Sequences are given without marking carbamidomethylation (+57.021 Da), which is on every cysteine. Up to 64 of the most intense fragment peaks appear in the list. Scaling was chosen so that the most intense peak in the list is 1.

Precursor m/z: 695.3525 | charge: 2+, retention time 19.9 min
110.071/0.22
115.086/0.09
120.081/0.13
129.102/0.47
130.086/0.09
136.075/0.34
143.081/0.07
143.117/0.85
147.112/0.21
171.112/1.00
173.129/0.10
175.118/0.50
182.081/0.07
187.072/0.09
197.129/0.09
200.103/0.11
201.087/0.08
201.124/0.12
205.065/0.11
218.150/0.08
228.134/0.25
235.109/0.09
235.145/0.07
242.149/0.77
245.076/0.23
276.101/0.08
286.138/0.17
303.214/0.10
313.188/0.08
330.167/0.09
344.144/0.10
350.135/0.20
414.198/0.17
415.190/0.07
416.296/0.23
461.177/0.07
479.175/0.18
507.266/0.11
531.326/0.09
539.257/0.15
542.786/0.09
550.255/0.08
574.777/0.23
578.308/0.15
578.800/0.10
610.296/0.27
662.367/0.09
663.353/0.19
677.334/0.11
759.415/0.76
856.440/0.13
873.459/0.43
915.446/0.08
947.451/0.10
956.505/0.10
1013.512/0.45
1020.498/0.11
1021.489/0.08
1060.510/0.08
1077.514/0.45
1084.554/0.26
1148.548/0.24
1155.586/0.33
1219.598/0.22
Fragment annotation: 175.118 (y1 +R) | 303.214 (y2 +K) | 416.296 (y3 +L) | 531.326 (y4 +D) | 662.367 (y5 +M) | 759.415 (y6 +P) | 873.459 (y7 +N) | 1020.498 (y8 +M[Oxidation]) | 1077.514 (y9 +G) | 539.257 (y9^2+) | 1148.548 (y10 +A) | 574.777 (y10^2+) | 1219.598 (y11 +A) | 610.296 (y11^2+) | 171.112 (b2 +AV) | 242.149 (b3 +A) | 313.188 (b4 +A) | 856.440 (y7-17) | 1013.512 (y9-64) | 1060.510 (y9-17) | 507.266 (y9-64^2+) | 1084.554 (y10-64) | 1155.586 (y11-64) | 143.117 (a2) | 663.353 (p-64^2+) | 115.086 (AA-28 internal) | 143.081 (AA internal) | 200.103 (AAG internal) | 205.065 (GM[Oxidation] internal) | 276.101 (AGM[Oxidation] internal)
Candidate: AVAAGM[Oxidation]NPMDLKR
Match probability: 99%
Mods: oxidation on M6
Molecular formula: C57H100N18O18S2
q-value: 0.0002
Order not shown by the fragments: A1-V2

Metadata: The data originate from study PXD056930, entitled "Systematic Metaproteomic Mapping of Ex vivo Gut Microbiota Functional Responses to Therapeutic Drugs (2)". Sample details: organism: human gut metagenome; material: feces (ex vivo cultured gut microbiota). The digestion used trypsin. MS instrument: Orbitrap Exploris 480 | fragmentation: HCD.